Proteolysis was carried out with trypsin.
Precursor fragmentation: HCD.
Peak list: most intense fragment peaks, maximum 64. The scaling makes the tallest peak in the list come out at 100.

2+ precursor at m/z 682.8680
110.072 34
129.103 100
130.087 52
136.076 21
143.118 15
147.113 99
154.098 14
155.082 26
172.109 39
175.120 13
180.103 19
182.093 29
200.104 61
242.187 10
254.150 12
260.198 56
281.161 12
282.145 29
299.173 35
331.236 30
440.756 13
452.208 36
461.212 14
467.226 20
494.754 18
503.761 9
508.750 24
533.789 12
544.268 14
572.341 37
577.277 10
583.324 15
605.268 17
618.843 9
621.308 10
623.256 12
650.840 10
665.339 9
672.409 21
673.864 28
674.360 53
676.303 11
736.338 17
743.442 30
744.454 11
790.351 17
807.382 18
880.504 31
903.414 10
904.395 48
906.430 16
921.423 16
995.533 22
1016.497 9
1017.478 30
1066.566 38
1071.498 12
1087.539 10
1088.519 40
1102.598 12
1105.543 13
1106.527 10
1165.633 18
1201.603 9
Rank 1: QAVADHANNLALK (0.99)
Theoretical neutral mass: 1363.7208 Da
Matched intensity: 80%
Backbone bonds with an ion: 12 of 12
Measured neutral mass: 1363.721 Da
Order taken from the database: none
Marked peaks:
110.072 34 imm(H)
129.103 100 y1-H2O
130.087 52 y1-NH3
136.076 21 n/a
143.118 15 n/a
147.113 99 y1
154.098 14 n/a
155.082 26 n/a
172.109 39 a2
175.120 13 n/a
180.103 19 n/a
182.093 29 b2-H2O
200.104 61 b2
242.187 10 y2-H2O
254.150 12 n/a
260.198 56 y2
281.161 12 b3-H2O
282.145 29 b3-NH3
299.173 35 b3
331.236 30 y3
440.756 13 y8^2+
452.208 36 b9-H2O^2+
461.212 14 b9^2+
467.226 20 b5-H2O
494.754 18 n/a
503.761 9 n/a
508.750 24 b10-H2O^2+
533.789 12 y10^2+
544.268 14 b11-H2O^2+
572.341 37 n/a
577.277 10 n/a
583.324 15 y11^2+
605.268 17 b6-NH3
618.843 9 y12^2+
621.308 10 n/a
623.256 12 n/a
650.840 10 n/a
665.339 9 n/a
672.409 21 y6
673.864 28 precursor-H2O^2+
674.360 53 precursor-NH3^2+
676.303 11 b7-NH3
736.338 17 n/a
743.442 30 y7
744.454 11 n/a
790.351 17 b8-NH3
807.382 18 b8
880.504 31 y8
903.414 10 b9-H2O
904.395 48 b9-NH3
906.430 16 n/a
921.423 16 b9
995.533 22 y9
1016.497 9 b10-H2O
1017.478 30 b10-NH3
1066.566 38 y10
1071.498 12 n/a
1087.539 10 b11-H2O
1088.519 40 b11-NH3
1102.598 12 n/a
1105.543 13 b11
1106.527 10 n/a
1165.633 18 y11
1201.603 9 b12-NH3